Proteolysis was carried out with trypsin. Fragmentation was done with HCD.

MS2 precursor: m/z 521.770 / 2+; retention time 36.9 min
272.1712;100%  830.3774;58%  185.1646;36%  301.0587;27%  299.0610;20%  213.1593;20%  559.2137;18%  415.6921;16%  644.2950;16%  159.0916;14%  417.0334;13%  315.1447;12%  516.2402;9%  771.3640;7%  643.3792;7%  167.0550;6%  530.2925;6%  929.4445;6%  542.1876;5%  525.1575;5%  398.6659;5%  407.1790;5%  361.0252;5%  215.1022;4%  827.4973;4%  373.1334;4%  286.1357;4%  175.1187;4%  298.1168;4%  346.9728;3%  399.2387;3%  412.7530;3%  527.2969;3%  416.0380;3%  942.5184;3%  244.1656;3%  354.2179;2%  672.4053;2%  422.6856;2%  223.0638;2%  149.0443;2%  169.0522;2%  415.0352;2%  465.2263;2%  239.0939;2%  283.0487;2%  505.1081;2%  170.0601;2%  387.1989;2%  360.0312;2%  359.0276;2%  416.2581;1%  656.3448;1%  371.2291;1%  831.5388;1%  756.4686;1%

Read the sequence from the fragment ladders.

The 2+ precursor ion, m/z 521.770, has neutral mass 1041.525 Da.

y series from the C-terminal end, starting value H2O + H+ (19.018):
y1 175.1187: +156.1009 = R
y2 272.1712: +97.0525 = P
y3 387.1989: +115.0277 = D
y4 516.2402: +129.0413 = E
y5 644.2950: +128.0548 = Q
y6 830.3774: +186.0824 = W
y7 929.4445: +99.0671 = V
What is left from the last y ion to MH+: 113.09 = L/I

Reading the b ions from the N-terminus, with a proton (1.007) as the start:
b2 213.1593: +212.1520 = a mass that would fit L/I + V
b3 399.2387: +186.0794 = W
b4 527.2969: +128.0582 = Q
b5 656.3448: +129.0479 = E
b6 771.3640: +115.0192 = D
The last b ion falls 253.16 short of MH+ minus water, which corresponds to a mass that would fit P + R

The match is IVWQEDPR (calculated mass 1041.524 Da). The steps do not tell L from I, so the letters chosen there are not shown by the ladders.

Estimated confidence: confident
Ions assigned: {"159.0916": "Imm-W", "175.1187": "y1", "185.1646": "a2", "213.1593": "b2", "272.1712": "y2", "315.1447": "internal WQ", "373.1334": "internal QED", "387.1989": "y3", "399.2387": "b3", "407.1790": "y6-NH3^2", "415.6921": "y6^2", "465.2263": "y7^2", "516.2402": "y4", "527.2969": "b4", "559.2137": "internal WQED", "644.2950": "y5", "656.3448": "b5", "771.3640": "b6", "830.3774": "y6", "929.4445": "y7"}